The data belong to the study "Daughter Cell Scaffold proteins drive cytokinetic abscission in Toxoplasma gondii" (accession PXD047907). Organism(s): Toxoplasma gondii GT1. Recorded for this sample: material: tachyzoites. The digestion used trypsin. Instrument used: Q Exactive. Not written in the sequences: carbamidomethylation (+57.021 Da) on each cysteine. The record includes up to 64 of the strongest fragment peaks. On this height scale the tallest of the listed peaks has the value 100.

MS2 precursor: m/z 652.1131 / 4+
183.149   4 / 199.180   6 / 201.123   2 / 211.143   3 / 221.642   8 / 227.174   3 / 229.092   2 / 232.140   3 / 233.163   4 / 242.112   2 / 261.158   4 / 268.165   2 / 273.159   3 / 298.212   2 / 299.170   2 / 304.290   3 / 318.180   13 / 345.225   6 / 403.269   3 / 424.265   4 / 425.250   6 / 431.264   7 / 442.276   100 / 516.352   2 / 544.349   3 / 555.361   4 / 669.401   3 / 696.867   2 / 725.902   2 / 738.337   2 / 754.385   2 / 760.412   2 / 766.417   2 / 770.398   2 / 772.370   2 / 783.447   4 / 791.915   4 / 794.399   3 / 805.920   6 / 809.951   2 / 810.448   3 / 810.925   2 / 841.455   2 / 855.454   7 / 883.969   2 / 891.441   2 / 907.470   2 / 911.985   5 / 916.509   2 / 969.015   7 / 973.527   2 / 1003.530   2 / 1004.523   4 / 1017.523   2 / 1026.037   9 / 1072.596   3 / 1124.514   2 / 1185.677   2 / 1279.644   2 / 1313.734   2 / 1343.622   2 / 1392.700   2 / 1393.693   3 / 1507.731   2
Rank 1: GLFLIDKEGVLQHCVINNLPLGR (firm, 99%)
Mods: only the fixed ones
Monoisotopic mass: 2604.4210 Da
Error: +0.9 ppm
Intensity explained: 79%
Bond coverage: 17 of 22
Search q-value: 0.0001
Source protein: Putative alkyl hydroperoxide reductase/ Thiol specific antioxidant/ Mal allergen (TGGT1_217890, A0A125YNG7)
Residues: 127-149
Protein's organism: Toxoplasma gondii
Observed mass: 2604.423 Da
Residues the ladder does not order: G1-F3, D6-E8, G22-R23
Peaks accounted for:
232.140  y2
345.225  y3
442.276  y4
221.642  y4++
555.361  y5
669.401  y6
783.447  y7
318.180  b3
431.264  b4
544.349  b5
916.509  b8
973.527  b9
1072.596  b10
1185.677  b11
1313.734  b12
725.902  b13++
805.920  b14++
855.454  b15++
911.985  b16++
969.015  b17++
1026.037  b18++
424.265  y4-H2O
425.250  y4-NH3
766.417  y7-NH3
1017.523  b18-NH3++
403.269  a4
516.352  a5
183.149  int LP-CO
199.180  int LI-CO
211.143  int LP
227.174  int LI
229.092  int NN
233.163  int LF-CO
261.158  int LF
268.165  int PLG